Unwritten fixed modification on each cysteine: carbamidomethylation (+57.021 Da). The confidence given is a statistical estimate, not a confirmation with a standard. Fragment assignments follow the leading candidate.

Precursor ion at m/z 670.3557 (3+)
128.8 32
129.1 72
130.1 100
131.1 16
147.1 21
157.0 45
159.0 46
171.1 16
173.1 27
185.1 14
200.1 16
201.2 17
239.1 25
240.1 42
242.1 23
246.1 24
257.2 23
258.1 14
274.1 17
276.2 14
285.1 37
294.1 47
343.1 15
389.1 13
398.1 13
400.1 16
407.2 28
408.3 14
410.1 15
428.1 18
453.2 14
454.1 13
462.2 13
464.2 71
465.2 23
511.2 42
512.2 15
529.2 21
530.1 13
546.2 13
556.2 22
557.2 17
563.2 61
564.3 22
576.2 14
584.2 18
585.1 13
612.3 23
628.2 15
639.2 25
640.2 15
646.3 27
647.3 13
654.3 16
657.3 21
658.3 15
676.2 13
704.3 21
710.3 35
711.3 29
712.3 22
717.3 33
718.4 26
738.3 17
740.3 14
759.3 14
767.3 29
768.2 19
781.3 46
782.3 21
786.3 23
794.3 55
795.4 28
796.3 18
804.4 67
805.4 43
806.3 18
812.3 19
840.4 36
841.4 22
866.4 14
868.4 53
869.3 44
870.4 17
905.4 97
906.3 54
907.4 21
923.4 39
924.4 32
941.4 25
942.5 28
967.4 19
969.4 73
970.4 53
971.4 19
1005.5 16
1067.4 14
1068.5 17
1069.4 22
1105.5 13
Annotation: [(129.1, "a2+ or y1-H2O+"), (147.1, "y1+"), (157.0, "b2+"), (159.0, "immonium W"), (285.1, "b3+"), (294.1, "y2+"), (407.2, "y3+"), (464.2, "y4+"), (465.2, "y4+ iso1"), (563.2, "y5+"), (564.3, "y5+ iso1"), (654.3, "b7+"), (710.3, "y6+"), (781.3, "y7+"), (782.3, "y7+ iso1"), (840.4, "b8+"), (841.4, "b8+ iso1"), (868.4, "y8+"), (941.4, "b9+"), (969.4, "y9+"), (970.4, "y9+ iso1"), (1068.5, "y10+")]
Plausible peptides: {"GVQKPGSWTVTSAM[Oxidation]VGLFK": 0.99}
PTMs: oxidation on M14; Formula: C91H145N23O26S; Bonds covered: 14 of 18; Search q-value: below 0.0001; Species: Trichodesmium erythraeum; Neutral mass: 2008.045 Da; Residues whose order the peaks leave open: G1-V2, K4-S7

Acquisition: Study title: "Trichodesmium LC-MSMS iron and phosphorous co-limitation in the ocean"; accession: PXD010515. Sample: Trichodesmium erythraeum IMS101. The sample: strain: IMS101. Digest: trypsin. The mass spectrometer was Orbitrap Fusion. Fragment masses are of low resolution, good to about 0.5 m/z.